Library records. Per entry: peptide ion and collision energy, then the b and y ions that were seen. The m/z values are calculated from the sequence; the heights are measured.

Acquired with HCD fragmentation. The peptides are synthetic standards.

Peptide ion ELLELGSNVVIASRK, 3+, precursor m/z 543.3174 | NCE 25
147.113, 0.01 "y1"
243.134, 0.36 "b2"
287.687, 0.01 "y5²⁺"
356.218, 0.06 "b3"
390.246, 0.02 "y3"
443.777, 0.02 "y8²⁺"
461.283, 0.07 "y4"
485.261, 0.03 "b4"
487.293, 0.06 "y9²⁺"
515.804, 0.91 "y10²⁺"
572.346, 1.00 "y11²⁺"
574.367, 0.11 "y5"
636.867, 0.82 "y12²⁺"
673.436, 0.11 "y6"
693.409, 0.74 "y13²⁺"
749.951, 0.02 "y14²⁺"
772.504, 0.02 "y7"
856.441, 0.01 "b8"
886.547, 0.01 "y8"
955.509, 0.02 "b9"
1030.600, 0.02 "y10"

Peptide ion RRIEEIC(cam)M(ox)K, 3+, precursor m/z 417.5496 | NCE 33
147.113, 0.24 "y1"
157.108, 0.04 "b2²⁺"
278.172, 0.20 "b4²⁺"
294.148, 0.05 "y2"
313.210, 0.03 "b2"
342.693, 0.95 "b5²⁺"
399.235, 0.64 "b6²⁺"
454.179, 0.06 "y3"
479.250, 1.00 "b7²⁺"
552.768, 0.04 "b8²⁺"
684.379, 0.06 "b5"
797.463, 0.04 "b6"

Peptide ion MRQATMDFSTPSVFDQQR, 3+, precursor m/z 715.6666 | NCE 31
175.119, 0.20 "y1"
288.149, 0.03 "b2"
303.178, 0.05 "y2"
416.207, 0.04 "b3"
417.683, 0.12 "b7²⁺"
431.236, 0.26 "y3"
487.245, 0.04 "b4"
488.746, 0.41 "y8²⁺"
491.218, 0.03 "b8²⁺"
539.270, 0.07 "y9²⁺"
546.263, 0.22 "y4"
588.292, 0.10 "b5"
693.331, 0.52 "y5"
719.333, 0.12 "b6"
792.400, 0.23 "y6"
834.360, 0.64 "b7"
879.432, 0.33 "y7"
976.485, 1.00 "y8"
981.428, 0.17 "b8"
1068.460, 0.13 "b9"
1077.532, 0.06 "y9"
1164.564, 0.07 "y10"
1169.508, 0.20 "b10"

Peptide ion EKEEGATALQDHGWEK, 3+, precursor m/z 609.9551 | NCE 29
147.113, 0.31 "y1"
258.145, 0.20 "b2"
276.155, 0.11 "y2"
328.661, 0.17 "y5²⁺"
373.172, 0.01 "b7²⁺"
386.175, 0.09 "y6²⁺"
387.187, 0.20 "b3"
408.690, 0.03 "b8²⁺"
450.204, 0.10 "y7²⁺"
462.235, 0.08 "y3"
506.746, 0.26 "y8²⁺"
516.230, 0.07 "b4"
519.256, 0.33 "y4"
542.265, 0.18 "y9²⁺"
573.251, 0.01 "b5"
592.788, 0.35 "y10²⁺"
628.307, 0.19 "y11²⁺"
644.289, 0.05 "b6"
655.305, 0.02 "b12²⁺"
656.315, 0.37 "y5"
656.818, 0.87 "y12²⁺"
683.815, 0.04 "b13²⁺"
721.339, 0.59 "y13²⁺"
745.336, 0.08 "b7"
771.342, 0.50 "y6"
776.855, 0.60 "b14²⁺"
785.860, 1.00 "y14²⁺"
816.373, 0.16 "b8"
841.376, 0.14 "b15²⁺"
849.908, 0.04 "y15²⁺"
899.401, 0.50 "y7"
929.457, 0.04 "b9"
1012.485, 0.33 "y8"
1083.522, 0.22 "y9"
1172.543, 0.02 "b11"
1184.569, 0.14 "y10"
1255.607, 0.01 "y11"
1312.628, 0.04 "y12"